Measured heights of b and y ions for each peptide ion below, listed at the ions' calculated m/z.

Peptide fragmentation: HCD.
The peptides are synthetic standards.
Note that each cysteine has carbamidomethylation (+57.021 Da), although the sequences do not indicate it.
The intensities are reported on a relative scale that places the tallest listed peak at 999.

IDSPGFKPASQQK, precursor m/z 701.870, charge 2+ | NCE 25
[1256.627] 30 "b12"
[1174.621] 30 "y11"
[1128.568] 30 "b11"
[1087.589] 60 "y10"
[990.537] 50 "y9"
[933.515] 20 "y8"
[913.478] 20 "b9"
[786.447] 60 "y7"
[745.388] 50 "b7"
[658.352] 250 "y6"
[645.328] 130 "y12++"
[628.817] 20 "b12++"
[617.293] 40 "b6"
[587.814] 999 "y11++"
[544.298] 420 "y10++"
[490.262] 20 "y4"
[316.150] 40 "b3"
[275.171] 30 "y2"
[229.118] 40 "b2"
[147.113] 40 "y1"

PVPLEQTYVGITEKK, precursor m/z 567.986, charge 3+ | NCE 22
[802.948] 20 "y14++"
[774.472] 20 "y7"
[765.414] 10 "b7"
[753.414] 999 "y13++"
[675.404] 40 "y6"
[197.128] 180 "b2"

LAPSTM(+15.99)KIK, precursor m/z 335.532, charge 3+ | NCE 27
[723.407] 539 "y6"
[636.375] 200 "y5"
[535.327] 70 "y4"
[446.252] 120 "y8++"
[410.733] 999 "y7++"
[388.292] 50 "y3"
[362.207] 120 "y6++"
[260.197] 50 "y2"
[185.128] 390 "b2"
[147.113] 190 "y1"

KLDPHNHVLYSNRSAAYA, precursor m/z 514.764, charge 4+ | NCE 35
[941.495] 30 "b8"
[902.466] 515 "b16++"
[866.948] 257 "b15++"
[842.427] 166 "b7"
[839.401] 76 "y8"
[752.369] 76 "y7"
[705.368] 91 "b6"
[676.341] 121 "y12++"
[656.334] 45 "b17+++"
[609.325] 76 "b10++"
[607.812] 121 "y11++"
[601.980] 999 "b16+++"
[591.325] 136 "b5"
[578.301] 666 "b15+++"
[567.281] 76 "y15+++"
[554.622] 151 "b14+++"
[527.793] 287 "b9++"
[525.611] 61 "b13+++"
[471.251] 711 "b8++"
[421.717] 787 "b7++"
[357.213] 802 "b3"
[353.188] 30 "b6++"
[296.166] 15 "b5++"
[253.118] 560 "y2"
[242.186] 106 "b2"

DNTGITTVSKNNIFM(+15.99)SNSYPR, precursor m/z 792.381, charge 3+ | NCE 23
[1358.691] 24 "b13"
[1245.607] 36 "b12"
[1073.533] 108 "y19++"
[1023.010] 289 "y18++"
[1017.446] 301 "y8"
[994.499] 132 "y17++"
[937.957] 999 "y16++"
[887.433] 301 "y15++"
[870.377] 156 "y7"
[836.909] 205 "y14++"
[802.394] 24 "b8"
[787.375] 409 "y13++"
[753.383] 24 "b14++"
[743.859] 84 "y12++"
[723.342] 108 "y6"
[703.326] 24 "b7"
[679.849] 120 "b13++"
[636.310] 36 "y5"
[623.307] 144 "b12++"
[602.278] 48 "b6"
[566.286] 24 "b11++"
[565.769] 24 "y9++"
[522.267] 36 "y4"
[509.227] 144 "y8++"
[501.230] 169 "b5"
[435.692] 24 "y7++"
[435.235] 36 "y3"
[388.146] 180 "b4"
[331.125] 84 "b3"
[272.172] 108 "y2"
[230.077] 156 "b2"
[175.119] 24 "y1"